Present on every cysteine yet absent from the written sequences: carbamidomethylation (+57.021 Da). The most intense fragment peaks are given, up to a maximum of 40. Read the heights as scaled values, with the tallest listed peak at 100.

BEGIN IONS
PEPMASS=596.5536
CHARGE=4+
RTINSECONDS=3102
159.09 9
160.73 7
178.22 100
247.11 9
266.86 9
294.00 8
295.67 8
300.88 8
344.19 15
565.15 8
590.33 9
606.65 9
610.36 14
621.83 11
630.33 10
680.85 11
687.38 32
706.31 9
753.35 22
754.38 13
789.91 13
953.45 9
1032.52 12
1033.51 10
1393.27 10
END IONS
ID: K[GG]TCTTVAFTQVNSEDKGALAK [fairly confident]
Mass error: +0.2 ppm | Share of listed intensity explained: 25% | Bond coverage: 7 of 20 | Protein's organism: Homo sapiens | Precursor neutral mass: 2382.185 Da | Residues whose order the peaks leave open: K1-T2, C3-T5, Q10-V11, N12-K21
Peak labels: {"1032.52": "y(10)", "630.33": "y(12) 2+", "680.85": "y(13) 2+", "754.38": "y(14) 2+", "789.91": "y(15) 2+", "344.19": "b(2)", "706.31": "b(5)", "621.83": "y(12)-NH3 2+"}

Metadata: The sample was obtained from Homo sapiens. The sample: strain: HEK293T; material: cells; genotype: mysterin RING finger mutant (H4014N) overexpression; extract: K-ε-GG ubiquitin remnant peptide enrichment. Cleaved with trypsin. Data were collected with HCD fragmentation on Orbitrap Fusion Lumos.